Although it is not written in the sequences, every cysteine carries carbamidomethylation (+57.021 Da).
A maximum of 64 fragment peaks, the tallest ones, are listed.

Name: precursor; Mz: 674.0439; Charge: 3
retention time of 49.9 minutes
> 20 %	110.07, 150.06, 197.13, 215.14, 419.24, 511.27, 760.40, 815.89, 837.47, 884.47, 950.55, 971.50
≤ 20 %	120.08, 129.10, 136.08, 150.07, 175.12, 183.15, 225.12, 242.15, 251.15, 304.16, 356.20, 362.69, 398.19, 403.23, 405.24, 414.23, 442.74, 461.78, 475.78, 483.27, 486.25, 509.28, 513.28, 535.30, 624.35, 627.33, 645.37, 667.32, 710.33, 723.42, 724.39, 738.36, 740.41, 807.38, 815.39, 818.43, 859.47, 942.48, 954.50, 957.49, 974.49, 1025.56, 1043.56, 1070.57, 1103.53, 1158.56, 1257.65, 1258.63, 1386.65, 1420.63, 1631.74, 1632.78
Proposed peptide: IPYHIVNIVSGSLNHAASK
Estimated confidence: 99%
Error: +9.7 ppm | Protein match: Serine--tRNA ligase, cytoplasmic (SARS1, P49591) | Protein positions: 357-375 | Organism: Homo sapiens | Measured neutral mass: 2019.110 Da | Stretches of unproven order: I1-H4, H15-K19
Fragment annotation: imm(H) = 110.07 | y1-H2O = 129.10 | imm(Y) = 136.08 | a2 = 183.15 | internal-HI = 251.15 | b3-H2O = 356.20 | internal-PYH = 398.19 | y8++ = 414.23 | b7++ = 419.24 | y9++ = 442.74 | b8++ = 475.78 | a4 = 483.27 | y10++ = 486.25 | b4 = 511.27 | y5 = 513.28 | b5 = 624.35 | y6 = 627.33 | b6 = 723.42 | y7 = 740.41 | b7 = 837.47 | y9 = 884.47 | b8 = 950.55 | y10 = 971.50 | y11 = 1070.57

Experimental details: Sample origin: Homo sapiens. The technique used to fragment the peptides was HCD.